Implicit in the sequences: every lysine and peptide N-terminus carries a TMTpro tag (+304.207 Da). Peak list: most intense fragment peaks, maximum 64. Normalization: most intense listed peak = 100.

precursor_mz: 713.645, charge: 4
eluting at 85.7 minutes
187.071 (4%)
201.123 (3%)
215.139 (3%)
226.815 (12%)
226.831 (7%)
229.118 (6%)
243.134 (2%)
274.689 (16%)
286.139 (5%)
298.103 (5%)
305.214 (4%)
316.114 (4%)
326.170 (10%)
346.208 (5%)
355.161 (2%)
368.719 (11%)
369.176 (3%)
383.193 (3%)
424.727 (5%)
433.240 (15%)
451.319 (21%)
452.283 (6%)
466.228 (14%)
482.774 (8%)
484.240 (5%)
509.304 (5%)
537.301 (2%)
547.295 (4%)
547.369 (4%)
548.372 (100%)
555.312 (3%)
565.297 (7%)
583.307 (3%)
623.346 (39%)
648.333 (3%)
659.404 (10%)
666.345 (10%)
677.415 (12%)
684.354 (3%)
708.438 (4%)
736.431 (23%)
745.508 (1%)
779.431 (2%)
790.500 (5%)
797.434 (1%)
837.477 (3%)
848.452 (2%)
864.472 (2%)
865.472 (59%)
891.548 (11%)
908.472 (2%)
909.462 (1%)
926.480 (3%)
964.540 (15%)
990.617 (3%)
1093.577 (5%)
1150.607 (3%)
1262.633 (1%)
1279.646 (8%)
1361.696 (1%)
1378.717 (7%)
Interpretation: FGNLEVEGEVPLDGTVTLEPK
Estimated confidence: 99%
Monoisotopic mass: 2850.5512 Da; Intensity explained: 76%; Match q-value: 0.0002; Measured neutral mass: 2850.551 Da; Order taken from the database: P11-T15
Annotation: 451.319 y1 +K | 548.372 y2 +P | 274.689 y2^2 | 677.415 y3 +E | 790.500 y4 +L | 891.548 y5 +T | 990.617 y6 +V | 452.283 b1 +F | 509.304 b2 +G | 623.346 b3 +N | 736.431 b4 +L | 865.472 b5 +E | 964.540 b6 +V | 1093.577 b7 +E | 1150.607 b8 +G | 1279.646 b9 +E | 1378.717 b10 +V | 659.404 y3-H2O | 848.452 b5-NH3 | 1361.696 b10-NH3 | 708.438 a4 | 837.477 a5 | 187.071 internal-EG | 201.123 internal-TV | 215.139 internal-TL | 229.118 internal-EV | 243.134 internal-LE | 286.139 internal-VEG | 298.103 internal-EGE-H2O | 316.114 internal-EGE | 326.170 internal-EVP | 383.193 internal-GEVP | 484.240 internal-PLDGT | 583.307 internal-PLDGTV | 305.214 tag ion

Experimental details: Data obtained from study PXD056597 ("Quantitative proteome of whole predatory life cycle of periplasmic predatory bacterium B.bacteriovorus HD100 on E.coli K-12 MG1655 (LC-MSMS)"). Sample species: Bdellovibrio bacteriovorus HD100. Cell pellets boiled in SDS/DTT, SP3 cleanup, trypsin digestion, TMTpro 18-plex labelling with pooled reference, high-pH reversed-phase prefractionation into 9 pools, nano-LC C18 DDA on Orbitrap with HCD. Experimental condition: strain: HD100 and K-12 MG1655; material: cell pellet; genotype: wild type; medium: Ca/HEPES buffer. The protease here was trypsin. Source instrument: Orbitrap Fusion Lumos.